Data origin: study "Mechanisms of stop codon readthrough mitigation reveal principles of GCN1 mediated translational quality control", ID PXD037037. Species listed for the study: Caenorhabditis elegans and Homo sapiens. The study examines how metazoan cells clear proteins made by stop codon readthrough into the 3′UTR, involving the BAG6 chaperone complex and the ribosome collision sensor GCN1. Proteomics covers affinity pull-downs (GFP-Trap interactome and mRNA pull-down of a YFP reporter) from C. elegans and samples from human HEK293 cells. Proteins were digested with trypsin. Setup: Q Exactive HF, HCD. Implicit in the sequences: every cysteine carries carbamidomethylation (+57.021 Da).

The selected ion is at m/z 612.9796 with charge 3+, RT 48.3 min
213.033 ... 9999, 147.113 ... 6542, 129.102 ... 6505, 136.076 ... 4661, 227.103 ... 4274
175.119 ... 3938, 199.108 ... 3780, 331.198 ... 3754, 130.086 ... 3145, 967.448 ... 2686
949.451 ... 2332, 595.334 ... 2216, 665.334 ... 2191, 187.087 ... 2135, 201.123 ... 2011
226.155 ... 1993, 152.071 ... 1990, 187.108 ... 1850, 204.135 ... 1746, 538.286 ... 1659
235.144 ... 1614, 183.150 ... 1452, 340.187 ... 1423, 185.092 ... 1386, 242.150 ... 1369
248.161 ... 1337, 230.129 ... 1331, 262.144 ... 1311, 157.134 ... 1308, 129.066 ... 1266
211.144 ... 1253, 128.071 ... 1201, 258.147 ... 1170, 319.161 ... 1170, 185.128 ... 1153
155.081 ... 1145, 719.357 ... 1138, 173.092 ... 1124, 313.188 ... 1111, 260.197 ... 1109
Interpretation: PEPKPEPITETEASPSK (confidence 85%)
Chemical formula: C80H129N19O30
Intensity explained: 38%
Bond coverage: 5 of 16
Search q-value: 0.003
Measured neutral mass: 1835.917 Da
Assigned peaks:
mz,ion
129.102,y1-18
130.086,y1-17
147.113,y1
199.108,a2
227.103,b2
313.188,y3-18
331.198,y3
340.187,internal EPI
538.286,internal PEPIT
719.357,y7
949.451,y9